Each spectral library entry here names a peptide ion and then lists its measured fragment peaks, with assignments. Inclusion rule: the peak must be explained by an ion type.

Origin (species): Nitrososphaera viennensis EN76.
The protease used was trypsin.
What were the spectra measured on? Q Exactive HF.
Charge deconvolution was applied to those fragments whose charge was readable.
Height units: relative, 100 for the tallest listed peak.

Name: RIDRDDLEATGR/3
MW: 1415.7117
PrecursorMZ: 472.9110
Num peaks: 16
158.092 1 y_1-NH3
175.119 4 y_1
377.677 2 b_6-NH3++
385.216 1 b_3
404.225 4 y_4
533.267 4 y_5
646.350 9 y_6
656.346 4 b_5
754.345 3 b_6-NH3
771.372 16 b_6
1013.500 3 b_8
1032.505 2 y_9
1084.537 2 b_9
1242.603 2 b_11
1260.616 4 y_11
1416.716 100 p
Confidence: near certain, 99%

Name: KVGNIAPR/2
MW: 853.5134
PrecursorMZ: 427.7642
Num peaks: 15
70.066 17 Imm-P
72.081 13 Imm-V
84.081 94 Imm-K-NH3
86.097 21 Imm-L/I
101.108 11 a_1
175.119 7 y_1
228.171 4 b_2
255.145 11 y_2-NH3
272.172 5 y_2
343.208 10 y_3
456.293 8 y_4
570.337 5 y_5
627.357 100 y_6
726.426 52 y_7
854.521 56 p
Confidence: near certain, 99%

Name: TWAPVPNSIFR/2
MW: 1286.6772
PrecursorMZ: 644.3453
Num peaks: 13
120.081 7 Imm-F
159.092 4 Imm-W
169.097 9 int. AP
169.133 13 int. PV-CO
175.119 12 y_1
197.129 9 int. PV
260.139 34 a_2
288.134 50 b_2
359.171 9 b_3
733.399 74 y_6
832.465 5 y_7
929.520 100 y_8
1000.555 47 y_9
Confidence: near certain, 99%

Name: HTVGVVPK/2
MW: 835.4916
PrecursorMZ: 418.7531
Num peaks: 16
70.066 46 Imm-P
72.081 29 Imm-V
84.081 32 Imm-K-NH3
101.108 7 Imm-K
110.071 70 Imm-H
129.102 29 y_1-H2O
147.113 19 y_1
226.155 24 y_2-H2O
239.114 25 b_2
244.165 100 y_2
466.276 10 a_5
476.261 17 b_5-H2O
494.272 40 b_5
565.344 10 a_6
575.331 29 b_6-H2O
593.341 31 b_6
Confidence: near certain, 99%